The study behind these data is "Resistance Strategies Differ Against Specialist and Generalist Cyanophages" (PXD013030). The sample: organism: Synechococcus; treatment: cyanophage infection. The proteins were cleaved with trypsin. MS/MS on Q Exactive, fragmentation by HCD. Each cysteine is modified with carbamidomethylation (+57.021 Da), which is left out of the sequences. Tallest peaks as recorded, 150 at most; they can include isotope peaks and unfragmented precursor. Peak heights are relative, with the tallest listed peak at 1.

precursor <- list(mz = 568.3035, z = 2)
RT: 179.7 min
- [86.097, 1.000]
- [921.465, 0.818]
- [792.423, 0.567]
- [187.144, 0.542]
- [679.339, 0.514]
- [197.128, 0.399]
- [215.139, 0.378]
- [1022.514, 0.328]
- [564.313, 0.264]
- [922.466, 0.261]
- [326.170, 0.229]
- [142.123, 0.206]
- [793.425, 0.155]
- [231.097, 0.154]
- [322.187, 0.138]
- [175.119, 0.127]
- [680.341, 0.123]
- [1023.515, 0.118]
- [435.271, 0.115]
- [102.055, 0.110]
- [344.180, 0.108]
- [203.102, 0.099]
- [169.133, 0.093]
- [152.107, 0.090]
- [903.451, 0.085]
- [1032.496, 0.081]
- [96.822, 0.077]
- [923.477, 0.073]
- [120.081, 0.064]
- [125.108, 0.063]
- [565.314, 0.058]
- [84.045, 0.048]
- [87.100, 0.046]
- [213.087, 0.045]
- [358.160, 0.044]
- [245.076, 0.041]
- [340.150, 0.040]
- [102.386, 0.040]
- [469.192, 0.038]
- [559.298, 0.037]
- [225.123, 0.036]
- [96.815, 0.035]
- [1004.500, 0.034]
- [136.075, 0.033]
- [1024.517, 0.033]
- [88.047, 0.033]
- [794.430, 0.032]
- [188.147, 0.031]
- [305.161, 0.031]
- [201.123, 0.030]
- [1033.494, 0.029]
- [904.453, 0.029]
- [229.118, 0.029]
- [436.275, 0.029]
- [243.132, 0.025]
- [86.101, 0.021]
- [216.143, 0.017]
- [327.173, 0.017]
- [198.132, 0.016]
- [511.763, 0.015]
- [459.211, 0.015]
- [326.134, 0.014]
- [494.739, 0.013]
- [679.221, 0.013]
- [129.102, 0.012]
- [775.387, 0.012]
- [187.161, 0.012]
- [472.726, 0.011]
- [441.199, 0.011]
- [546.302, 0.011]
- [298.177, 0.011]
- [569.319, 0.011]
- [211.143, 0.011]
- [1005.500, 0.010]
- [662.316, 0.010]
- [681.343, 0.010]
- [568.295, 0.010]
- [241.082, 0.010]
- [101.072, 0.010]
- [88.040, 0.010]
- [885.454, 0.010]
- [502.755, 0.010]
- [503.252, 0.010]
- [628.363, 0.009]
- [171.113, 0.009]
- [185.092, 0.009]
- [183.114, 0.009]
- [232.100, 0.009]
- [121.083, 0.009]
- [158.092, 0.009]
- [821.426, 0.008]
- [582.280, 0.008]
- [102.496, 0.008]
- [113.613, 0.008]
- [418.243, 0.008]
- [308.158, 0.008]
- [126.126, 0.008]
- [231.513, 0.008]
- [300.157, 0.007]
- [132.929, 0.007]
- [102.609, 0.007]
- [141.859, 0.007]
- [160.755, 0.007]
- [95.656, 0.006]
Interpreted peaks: 175.119 is y1; 322.187 is y2; 435.271 is y3; 564.313 is y4; 679.339 is y5; 792.423 is y6; 921.465 is y7; 1022.514 is y8; 511.763 is y8^2; 215.139 is b2; 344.180 is b3; 158.092 is y1-NH3; 305.161 is y2-NH3; 418.243 is y3-NH3; 546.302 is y4-H2O; 662.316 is y5-NH3; 903.451 is y7-H2O; 1004.500 is y8-H2O; 502.755 is y8-H2O^2; 197.128 is b2-H2O; 326.170 is b3-H2O; 187.144 is a2; 559.298 is p-H2O^2; 201.123 is int LD-CO; 203.102 is int TE-CO; 213.087 is int TE-H2O; 225.123 is int EL-H2O; 229.118 is int LD; 231.097 is int TE; 243.132 is int EL; 245.076 is int DE; 340.150 is int ELD-H2O; 358.160 is int ELD; 459.211 is int TELD; 84.045 is E-H2O immonium; 86.097 is L/I immonium; 88.040 is D immonium; 102.055 is E immonium; 120.081 is F immonium; 87.100 is L/I immonium isotope; 121.083 is F immonium isotope; 188.147 is a2 isotope; 198.132 is b2-H2O isotope; 216.143 is b2 isotope; 232.100 is int TE isotope; 327.173 is b3-H2O isotope; 436.275 is y3 isotope; 565.314 is y4 isotope; 680.341 is y5 isotope; 681.343 is y5 2nd isotope; 793.425 is y6 isotope; 794.430 is y6 2nd isotope; 904.453 is y7-H2O isotope; 922.466 is y7 isotope; 923.477 is y7 2nd isotope; 1005.500 is y8-H2O isotope; 1023.515 is y8 isotope; 1024.517 is y8 2nd isotope
Likeliest peptide: LTELDELFR
Assignment confidence: 99%
Also possible: none found
PTMs: none
Calculated mass: 1134.5921 Da
Matched intensity: 87%
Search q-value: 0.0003
Precursor neutral mass: 1134.592 Da